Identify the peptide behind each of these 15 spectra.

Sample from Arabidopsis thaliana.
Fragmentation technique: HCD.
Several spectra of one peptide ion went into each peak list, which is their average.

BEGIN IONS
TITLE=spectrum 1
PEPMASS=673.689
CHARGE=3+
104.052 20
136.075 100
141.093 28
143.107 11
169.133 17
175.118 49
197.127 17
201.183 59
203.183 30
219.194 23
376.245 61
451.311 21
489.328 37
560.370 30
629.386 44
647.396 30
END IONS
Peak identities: 136.075: imm(Y) | 376.245: b1 | 175.118: y1 | 629.386: b4-H2O | 489.328: b2 | 647.396: b4 | 560.370: b3 | 104.052: imm(M)
Candidate sequences:
  [+304.2054]-ALASYMFNTEEALVR - 0.90
Mods: an iTRAQ 8-plex tag on the N-terminus
Calculated mass: 2018.0450 Da
Explained intensity: 64%
Protein: Chaperone protein ClpB3, chloroplastic (CLPB3, Q9LF37)

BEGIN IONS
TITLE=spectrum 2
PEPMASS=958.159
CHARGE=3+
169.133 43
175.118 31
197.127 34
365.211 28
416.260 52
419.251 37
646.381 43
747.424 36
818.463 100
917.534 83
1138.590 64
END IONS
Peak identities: 818.463: b5 | 917.534: b6 | 1138.590: y9 | 416.260: y3 | 169.133: internal-PV-CO | 646.381: b3 | 419.251: b1 | 747.424: b4 | 197.127: internal-PV | 175.118: y1
Candidate sequences:
  [+304.2054]-NLNTAVVDC[+57.0215]C[+57.0215]IGIPVYFTDLQR - 0.90
Mods: an iTRAQ 8-plex tag on the N-terminus, carbamidomethylation on C9 and carbamidomethylation on C10
Calculated mass: 2871.4566 Da
Explained intensity: 95%

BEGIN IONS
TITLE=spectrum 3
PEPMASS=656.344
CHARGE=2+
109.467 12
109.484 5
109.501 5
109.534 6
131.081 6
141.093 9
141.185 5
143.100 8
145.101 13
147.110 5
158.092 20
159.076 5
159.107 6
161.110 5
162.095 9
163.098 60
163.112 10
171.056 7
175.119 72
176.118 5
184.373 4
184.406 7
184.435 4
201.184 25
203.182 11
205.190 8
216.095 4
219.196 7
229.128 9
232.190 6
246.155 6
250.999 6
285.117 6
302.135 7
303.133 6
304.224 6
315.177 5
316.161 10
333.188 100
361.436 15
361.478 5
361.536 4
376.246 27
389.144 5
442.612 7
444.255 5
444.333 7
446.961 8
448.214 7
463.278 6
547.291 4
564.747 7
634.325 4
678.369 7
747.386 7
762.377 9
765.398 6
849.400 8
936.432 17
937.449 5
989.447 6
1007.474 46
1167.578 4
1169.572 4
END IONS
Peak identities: 333.188: y3 | 175.119: y1 | 376.246: b1 | 158.092: y1-NH3 | 936.432: y10 | 316.161: y3-NH3 | 229.128: y2-NH3 | 762.377: y8 | 849.400: y9 | 747.386: b6-H2O | 678.369: b5 | 448.214: y4 | 302.135: internal-SVD | 246.155: y2 | 765.398: b6 | 463.278: b2 | 303.133: internal-SSGA | 131.081: internal-AS-CO | 159.076: internal-AS | 937.449: y10 isotope | 315.177: y3-H2O | 547.291: y5 | 216.095: internal-SGA | 634.325: y6
Candidate sequences:
  [+304.2054]-ASSGASVDSAR - 0.99
Mods: an iTRAQ 8-plex tag on the N-terminus
Calculated mass: 1310.6733 Da
Explained intensity: 48%
Protein: 26S proteasome non-ATPase regulatory subunit 2 homolog A (RPN1A, Q9SIV2)

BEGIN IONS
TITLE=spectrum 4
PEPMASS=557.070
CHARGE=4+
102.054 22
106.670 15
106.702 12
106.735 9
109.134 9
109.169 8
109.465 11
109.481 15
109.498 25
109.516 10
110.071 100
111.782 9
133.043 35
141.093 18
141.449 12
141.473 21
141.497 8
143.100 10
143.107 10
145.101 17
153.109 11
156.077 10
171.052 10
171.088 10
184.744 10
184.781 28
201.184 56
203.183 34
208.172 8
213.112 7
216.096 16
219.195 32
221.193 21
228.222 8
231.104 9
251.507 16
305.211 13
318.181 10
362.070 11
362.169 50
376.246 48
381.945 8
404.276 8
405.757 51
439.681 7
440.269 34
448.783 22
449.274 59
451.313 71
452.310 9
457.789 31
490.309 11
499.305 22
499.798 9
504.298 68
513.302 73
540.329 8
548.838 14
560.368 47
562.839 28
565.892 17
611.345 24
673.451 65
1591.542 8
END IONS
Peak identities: 110.071: imm(H) | 513.302: b7++ | 451.313: y1 | 504.298: b7-H2O++ | 673.451: b4 | 449.274: b6++ | 405.757: b5++ | 376.246: b1 | 560.368: b3 | 133.043: imm(C(cam)) | 440.269: b6-H2O++ | 562.839: b8++ | 611.345: y2 | 102.054: imm(E) | 216.096: internal-SQ | 305.211: cleaved tag | 452.310: y1 isotope
Candidate sequences:
  [+304.2054]-AIALHSQVITEFC[+57.0215]K[+304.2054] - 0.99
Mods: an iTRAQ 8-plex tag on the N-terminus, carbamidomethylation on C13 and an iTRAQ 8-plex tag on K14
Calculated mass: 2224.2499 Da
Explained intensity: 51%
Protein: Protein PROTON GRADIENT REGULATION 5, chloroplastic (PGR5, Q9SL05)

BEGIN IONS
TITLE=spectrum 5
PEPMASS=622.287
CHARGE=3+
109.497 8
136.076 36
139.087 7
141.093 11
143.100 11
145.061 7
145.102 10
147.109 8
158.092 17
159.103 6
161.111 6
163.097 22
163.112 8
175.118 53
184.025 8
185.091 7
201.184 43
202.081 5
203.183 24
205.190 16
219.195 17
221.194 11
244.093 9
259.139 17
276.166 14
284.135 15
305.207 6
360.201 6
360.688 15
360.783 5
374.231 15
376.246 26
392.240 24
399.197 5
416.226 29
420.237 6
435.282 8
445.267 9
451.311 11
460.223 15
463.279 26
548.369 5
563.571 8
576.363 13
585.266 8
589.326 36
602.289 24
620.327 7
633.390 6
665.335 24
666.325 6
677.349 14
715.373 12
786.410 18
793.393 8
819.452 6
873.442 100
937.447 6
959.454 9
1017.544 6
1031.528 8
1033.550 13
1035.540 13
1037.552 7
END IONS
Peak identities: 175.118: y1 | 136.076: imm(Y) | 392.240: b1 | 158.092: y1-NH3 | 460.223: y6 | 677.349: b6 | 620.327: b5 | 305.207: cleaved tag
Candidate sequences:
  [+304.2054]-SGGGGGYSGGGGSYGGGGGR - 0.90
Mods: an iTRAQ 8-plex tag on the N-terminus
Calculated mass: 1863.8403 Da
Explained intensity: 18%
Protein: Glycine-rich RNA-binding protein 7 (RBG7, Q03250)

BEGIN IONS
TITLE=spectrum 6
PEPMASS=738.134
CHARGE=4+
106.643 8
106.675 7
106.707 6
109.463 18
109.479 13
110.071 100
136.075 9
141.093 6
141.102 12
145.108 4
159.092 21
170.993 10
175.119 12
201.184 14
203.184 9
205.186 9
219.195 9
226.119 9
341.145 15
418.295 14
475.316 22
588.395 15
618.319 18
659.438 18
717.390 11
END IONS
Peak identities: 110.071: imm(H) | 475.316: b2 | 159.092: imm(W) | 659.438: b4 | 618.319: y6 | 588.395: b3 | 341.145: internal-PQD | 418.295: b1 | 175.119: y1 | 717.390: y7 | 226.119: internal-PQ
Candidate sequences:
  [+304.2054]-IGIAHSPAWFEPQDLEHVGGSIER - 0.90
Mods: an iTRAQ 8-plex tag on the N-terminus
Calculated mass: 2948.5088 Da
Explained intensity: 66%
Protein: Beta-D-glucopyranosyl abscisate beta-glucosidase (BGLU18, Q9SE50)

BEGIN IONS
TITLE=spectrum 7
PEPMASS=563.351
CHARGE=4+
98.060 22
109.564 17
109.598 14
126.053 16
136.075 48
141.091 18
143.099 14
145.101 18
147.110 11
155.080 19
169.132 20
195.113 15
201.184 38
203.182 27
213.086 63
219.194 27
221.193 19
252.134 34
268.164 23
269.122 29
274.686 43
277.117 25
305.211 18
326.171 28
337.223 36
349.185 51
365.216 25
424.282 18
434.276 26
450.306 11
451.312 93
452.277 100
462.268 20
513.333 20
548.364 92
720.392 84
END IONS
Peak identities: 452.277: b1 | 451.312: y1 | 548.364: y2 | 720.392: b4 | 349.185: internal-PPPG | 274.686: y2++ | 252.134: internal-PPG | 269.122: internal-PGN | 365.216: internal-PPGI | 268.164: internal-PGI | 462.268: internal-PPPGI | 513.333: y7++ | 155.080: internal-PG | 305.211: cleaved tag | 424.282: a1 | 195.113: internal-PP
Candidate sequences:
  [+304.2054]-FPGNPVLVPPPGILPK[+304.2054] - 0.90
Mods: an iTRAQ 8-plex tag on the N-terminus and an iTRAQ 8-plex tag on K16
Calculated mass: 2249.3761 Da
Explained intensity: 58%
Protein: Acid beta-fructofuranosidase 4, vacuolar (BFRUCT4, Q39041)

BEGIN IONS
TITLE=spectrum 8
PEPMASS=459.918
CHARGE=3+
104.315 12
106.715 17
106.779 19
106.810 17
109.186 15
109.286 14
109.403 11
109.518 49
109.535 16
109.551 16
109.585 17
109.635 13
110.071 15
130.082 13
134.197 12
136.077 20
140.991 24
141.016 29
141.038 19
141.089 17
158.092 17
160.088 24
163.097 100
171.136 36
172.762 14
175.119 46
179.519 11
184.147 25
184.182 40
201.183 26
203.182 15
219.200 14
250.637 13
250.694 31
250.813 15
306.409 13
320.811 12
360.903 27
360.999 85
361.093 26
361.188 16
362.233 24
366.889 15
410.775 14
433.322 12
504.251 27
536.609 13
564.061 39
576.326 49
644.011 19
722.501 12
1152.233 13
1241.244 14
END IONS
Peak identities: 576.326: b3 | 175.119: y1 | 504.251: y6 | 362.233: b1 | 158.092: y1-NH3 | 433.322: a2
Candidate sequences:
  [+304.2054]-GVDAQVASGGGR - 0.90
Mods: an iTRAQ 8-plex tag on the N-terminus
Calculated mass: 1376.7315 Da
Explained intensity: 14%
Protein: Probable 2,3-bisphosphoglycerate-independent phosphoglycerate mutase 2 (PGM2, Q9M9K1)

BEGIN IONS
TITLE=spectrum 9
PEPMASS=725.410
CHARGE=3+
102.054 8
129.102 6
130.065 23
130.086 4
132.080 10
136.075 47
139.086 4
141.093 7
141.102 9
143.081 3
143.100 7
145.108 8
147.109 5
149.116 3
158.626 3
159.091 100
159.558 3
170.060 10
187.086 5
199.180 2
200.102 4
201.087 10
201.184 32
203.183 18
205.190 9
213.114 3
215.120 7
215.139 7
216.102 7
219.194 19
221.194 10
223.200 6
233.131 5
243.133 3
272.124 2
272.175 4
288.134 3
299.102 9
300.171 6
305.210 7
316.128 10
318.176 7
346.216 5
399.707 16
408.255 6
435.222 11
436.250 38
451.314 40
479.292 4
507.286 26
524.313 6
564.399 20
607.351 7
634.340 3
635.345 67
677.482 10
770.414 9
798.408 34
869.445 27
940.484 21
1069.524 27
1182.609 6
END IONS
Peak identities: 159.091: imm(W) | 635.345: b3 | 136.075: imm(Y) | 451.314: y1 | 436.250: b1 | 798.408: b4 | 1069.524: b7 | 869.445: b5 | 507.286: b2 | 940.484: b6 | 564.399: y2 | 316.128: internal-WE | 677.482: y3 | 201.087: internal-AE | 770.414: a4 | 102.054: imm(E) | 305.210: cleaved tag | 215.139: internal-EL-CO | 607.351: a3 | 1182.609: b8 | 408.255: a1 | 300.171: internal-LW | 272.175: internal-LW-CO | 200.102: internal-AQ | 479.292: a2 | 288.134: internal-WE-CO | 143.081: internal-AA | 243.133: internal-EL | 272.124: internal-AAE
Candidate sequences:
  [+304.2054]-MAQYAAELWELLK[+304.2054] - 0.99
Mods: an iTRAQ 8-plex tag on the N-terminus and an iTRAQ 8-plex tag on K13
Calculated mass: 2173.2067 Da
Explained intensity: 66%
Protein: Ferredoxin--NADP reductase, leaf isozyme 2, chloroplastic (LFNR2, Q8W493)

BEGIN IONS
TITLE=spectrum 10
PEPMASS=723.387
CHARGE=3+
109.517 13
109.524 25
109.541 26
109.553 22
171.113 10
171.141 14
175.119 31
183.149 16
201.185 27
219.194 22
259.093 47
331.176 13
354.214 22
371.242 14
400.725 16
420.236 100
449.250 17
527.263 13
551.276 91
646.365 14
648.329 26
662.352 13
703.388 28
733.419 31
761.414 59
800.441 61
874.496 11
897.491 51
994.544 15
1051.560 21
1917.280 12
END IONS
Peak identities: 420.236: b1 | 551.276: b2 | 800.441: y8 | 761.414: b4 | 897.491: y9 | 175.119: y1 | 733.419: a4 | 703.388: y7 | 648.329: b3 | 354.214: y3-NH3 | 1051.560: y11 | 449.250: y9++ | 400.725: y8++ | 994.544: y10 | 371.242: y3 | 646.365: y6 | 527.263: internal-PPGGFA | 874.496: b5
Candidate sequences:
  [+304.2054]-DMPLLQDGPPPGGFAPVR - 0.99
Mods: an iTRAQ 8-plex tag on the N-terminus
Calculated mass: 2167.1403 Da
Explained intensity: 70%

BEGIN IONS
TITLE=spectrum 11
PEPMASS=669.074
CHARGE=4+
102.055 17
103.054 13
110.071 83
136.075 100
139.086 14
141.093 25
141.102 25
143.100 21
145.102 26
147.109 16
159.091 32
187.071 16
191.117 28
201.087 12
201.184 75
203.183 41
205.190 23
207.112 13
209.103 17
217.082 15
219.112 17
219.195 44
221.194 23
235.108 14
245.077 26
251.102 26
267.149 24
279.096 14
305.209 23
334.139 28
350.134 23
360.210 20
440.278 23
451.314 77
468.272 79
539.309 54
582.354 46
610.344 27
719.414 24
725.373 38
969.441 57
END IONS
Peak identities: 136.075: imm(Y) | 110.071: imm(H) | 468.272: b1 | 451.314: y1 | 969.441: b6 | 539.309: b2 | 582.354: y2 | 725.373: b4 | 191.117: internal-AF-CO | 334.139: internal-DAF | 610.344: b3 | 251.102: internal-DY-CO | 245.077: internal-DE | 719.414: y3 | 350.134: internal-ADY | 440.278: a1 | 305.209: cleaved tag | 360.210: y3++ | 219.112: internal-AF | 102.055: imm(E) | 209.103: internal-AH | 187.071: internal-AD | 217.082: internal-DE-CO | 279.096: internal-DY | 235.108: internal-YA | 207.112: internal-YA-CO | 201.087: internal-AE
Candidate sequences:
  [+304.2054]-YAADEDAFFADYAEAHMK[+304.2054] - 0.90
Mods: an iTRAQ 8-plex tag on the N-terminus and an iTRAQ 8-plex tag on K18
Calculated mass: 2672.2678 Da
Explained intensity: 70%
Protein: L-ascorbate peroxidase 1, cytosolic (APX1, Q05431)

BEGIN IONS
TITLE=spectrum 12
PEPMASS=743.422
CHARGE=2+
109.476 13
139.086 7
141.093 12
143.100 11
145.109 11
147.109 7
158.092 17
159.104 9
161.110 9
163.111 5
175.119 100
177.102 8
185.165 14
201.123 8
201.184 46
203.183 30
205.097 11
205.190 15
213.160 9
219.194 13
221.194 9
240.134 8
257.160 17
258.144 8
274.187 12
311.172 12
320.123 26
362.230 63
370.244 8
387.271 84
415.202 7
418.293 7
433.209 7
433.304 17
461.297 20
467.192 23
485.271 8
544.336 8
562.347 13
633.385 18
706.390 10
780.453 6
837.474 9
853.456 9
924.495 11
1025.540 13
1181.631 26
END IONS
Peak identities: 175.119: y1 | 387.271: y3 | 362.230: b1 | 320.123: internal-GFD | 467.192: internal-FGFD | 461.297: b2 | 633.385: b4 | 257.160: y2-NH3 | 433.304: a2 | 158.092: y1-NH3 | 185.165: internal-LV-CO | 1025.540: y9 | 562.347: b3 | 274.187: y2 | 924.495: y8 | 205.097: internal-FG | 706.390: y6 | 213.160: internal-LV | 853.456: y7 | 837.474: b6 | 201.123: internal-VT | 370.244: y3-NH3 | 485.271: y4-NH3 | 544.336: b3-H2O | 177.102: internal-FG-CO | 433.209: internal-GFDL | 780.453: b5
Candidate sequences:
  [+304.2054]-GVTAFGFDLVR - 0.99
Mods: an iTRAQ 8-plex tag on the N-terminus
Calculated mass: 1484.8294 Da
Explained intensity: 68%

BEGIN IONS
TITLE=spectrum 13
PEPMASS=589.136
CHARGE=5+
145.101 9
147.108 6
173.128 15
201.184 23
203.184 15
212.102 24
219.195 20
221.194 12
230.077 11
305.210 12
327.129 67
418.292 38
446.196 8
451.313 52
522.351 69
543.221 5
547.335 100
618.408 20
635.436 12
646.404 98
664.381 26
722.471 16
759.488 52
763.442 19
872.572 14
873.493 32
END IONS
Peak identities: 547.335: b2 | 646.404: b3 | 522.351: y2 | 327.129: internal-PND | 759.488: b4 | 451.313: y1 | 418.292: b1 | 212.102: internal-PN | 618.408: a3 | 722.471: y4 | 872.572: b5 | 635.436: y3 | 305.210: cleaved tag | 230.077: internal-ND
Candidate sequences:
  [+304.2054]-IEVLLGGGDGSLAFIPNDFSIAK[+304.2054] - 0.90
Mods: an iTRAQ 8-plex tag on the N-terminus and an iTRAQ 8-plex tag on K23
Calculated mass: 2940.6422 Da
Explained intensity: 75%
Protein: Plastocyanin major isoform, chloroplastic (DRT112, P42699)

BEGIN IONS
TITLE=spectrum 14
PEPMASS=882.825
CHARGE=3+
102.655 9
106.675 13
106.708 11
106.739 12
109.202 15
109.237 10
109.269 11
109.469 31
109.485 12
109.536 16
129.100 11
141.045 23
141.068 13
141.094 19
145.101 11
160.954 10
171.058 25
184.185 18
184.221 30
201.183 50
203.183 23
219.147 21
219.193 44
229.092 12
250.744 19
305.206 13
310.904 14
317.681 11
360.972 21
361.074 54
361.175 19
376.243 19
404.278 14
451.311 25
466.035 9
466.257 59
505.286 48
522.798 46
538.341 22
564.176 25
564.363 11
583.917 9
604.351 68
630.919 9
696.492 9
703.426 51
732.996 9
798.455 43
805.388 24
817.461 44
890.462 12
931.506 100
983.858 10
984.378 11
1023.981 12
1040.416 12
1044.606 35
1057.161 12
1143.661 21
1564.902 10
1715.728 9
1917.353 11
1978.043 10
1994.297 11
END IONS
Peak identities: 931.506: b6 | 604.351: b3 | 703.426: b4 | 505.286: b2 | 817.461: b5 | 798.455: y4 | 451.311: y1 | 538.341: y2 | 1143.661: b8 | 376.243: b1 | 305.206: cleaved tag
Candidate sequences:
  [+304.2054]-AEVVNNLVFVTSEAAPYSK[+304.2054] - 0.99
Mods: an iTRAQ 8-plex tag on the N-terminus and an iTRAQ 8-plex tag on K19
Calculated mass: 2645.4526 Da
Explained intensity: 32%
Protein: Starch synthase 1, chloroplastic/amyloplastic (SS1, Q9FNF2)

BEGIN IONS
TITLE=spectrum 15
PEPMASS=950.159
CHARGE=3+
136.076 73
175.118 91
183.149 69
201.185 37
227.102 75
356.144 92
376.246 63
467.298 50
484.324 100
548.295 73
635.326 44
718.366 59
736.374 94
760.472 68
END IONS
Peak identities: 484.324: y4 | 736.374: b5 | 356.144: internal-PEE | 175.118: y1 | 227.102: internal-PE | 136.076: imm(Y) | 548.295: b3 | 760.472: y6 | 376.246: b1 | 718.366: b5-H2O | 467.298: y4-NH3 | 635.326: b4
Candidate sequences:
  [+304.2054]-AGDSTPEELANATQVQGDYLPIVR - 0.90
Mods: an iTRAQ 8-plex tag on the N-terminus
Calculated mass: 2847.4557 Da
Explained intensity: 89%
Protein: Large ribosomal subunit protein eL13z (RPL13B, P41127)